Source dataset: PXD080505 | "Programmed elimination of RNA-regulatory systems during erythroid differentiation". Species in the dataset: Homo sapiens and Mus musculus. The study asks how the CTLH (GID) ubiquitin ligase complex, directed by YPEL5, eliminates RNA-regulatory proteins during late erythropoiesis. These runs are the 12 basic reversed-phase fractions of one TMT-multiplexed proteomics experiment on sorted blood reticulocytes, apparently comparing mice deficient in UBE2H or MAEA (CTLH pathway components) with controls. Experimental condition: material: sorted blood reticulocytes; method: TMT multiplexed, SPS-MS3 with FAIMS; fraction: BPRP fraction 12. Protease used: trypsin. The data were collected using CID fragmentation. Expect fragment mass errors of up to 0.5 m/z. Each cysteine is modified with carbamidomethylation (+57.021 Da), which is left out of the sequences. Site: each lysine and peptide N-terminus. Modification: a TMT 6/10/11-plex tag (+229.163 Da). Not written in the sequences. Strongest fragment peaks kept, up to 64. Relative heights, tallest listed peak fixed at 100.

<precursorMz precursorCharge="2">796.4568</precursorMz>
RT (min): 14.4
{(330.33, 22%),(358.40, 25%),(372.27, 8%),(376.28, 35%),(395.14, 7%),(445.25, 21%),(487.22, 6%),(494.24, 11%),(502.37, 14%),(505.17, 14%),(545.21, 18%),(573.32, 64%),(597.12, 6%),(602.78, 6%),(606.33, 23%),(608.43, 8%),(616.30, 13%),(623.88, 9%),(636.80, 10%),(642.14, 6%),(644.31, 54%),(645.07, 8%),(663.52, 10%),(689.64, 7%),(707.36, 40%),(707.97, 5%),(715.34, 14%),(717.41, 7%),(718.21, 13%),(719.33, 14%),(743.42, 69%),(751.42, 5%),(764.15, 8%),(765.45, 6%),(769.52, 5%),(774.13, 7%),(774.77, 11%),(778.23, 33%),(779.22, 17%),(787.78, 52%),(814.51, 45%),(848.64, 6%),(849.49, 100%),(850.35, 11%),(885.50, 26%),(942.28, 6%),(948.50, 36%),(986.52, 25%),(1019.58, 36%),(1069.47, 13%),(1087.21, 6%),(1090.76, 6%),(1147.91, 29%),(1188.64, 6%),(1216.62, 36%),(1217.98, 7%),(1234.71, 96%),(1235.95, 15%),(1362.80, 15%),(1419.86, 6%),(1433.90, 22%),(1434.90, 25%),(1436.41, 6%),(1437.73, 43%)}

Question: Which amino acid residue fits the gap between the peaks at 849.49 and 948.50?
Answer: The gap equals 99.01 and corresponds to valine (V), which has a residue mass of 99.07.

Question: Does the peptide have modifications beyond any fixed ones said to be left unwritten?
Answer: No, there is none to report.

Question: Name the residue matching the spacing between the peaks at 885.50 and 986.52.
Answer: Delta = 101.02; match: threonine (T) (residue mass 101.05).

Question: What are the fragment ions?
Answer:
y1 +K	376.28
y2 +E	505.17
y3 +T	606.33
y4 +T	707.36
y6 +AA	849.49
y7 +V	948.50
y8 +A	1019.58
y9 +A	1090.76
y11 +SG	1234.71
b2 +QS	445.25
b3 +G	502.37
b4 +A	573.32
b5 +A	644.31
b6 +V	743.42
b7 +A	814.51
b8 +A	885.50
b9 +T	986.52
b11 +TE	1216.62
y2-H2O	487.22
a1	330.33
a5	616.30
a11	1188.64
b1 or y1-H2O	358.40
precursor-H2O^2	787.78
y6 isotope	850.35

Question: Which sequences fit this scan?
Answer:
- QSGAAVAATTEK - 99%

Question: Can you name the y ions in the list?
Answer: y1, y2, y3, y4, y6, y7, y8, y9 and y11.

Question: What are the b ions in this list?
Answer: b2, b3, b4, b5, b6, b7, b8, b9 and b11.

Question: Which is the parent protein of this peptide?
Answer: Ferrochelatase, mitochondrial (Fech, P22315, Mus musculus), residues 37 to 48.

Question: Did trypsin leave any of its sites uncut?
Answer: Zero.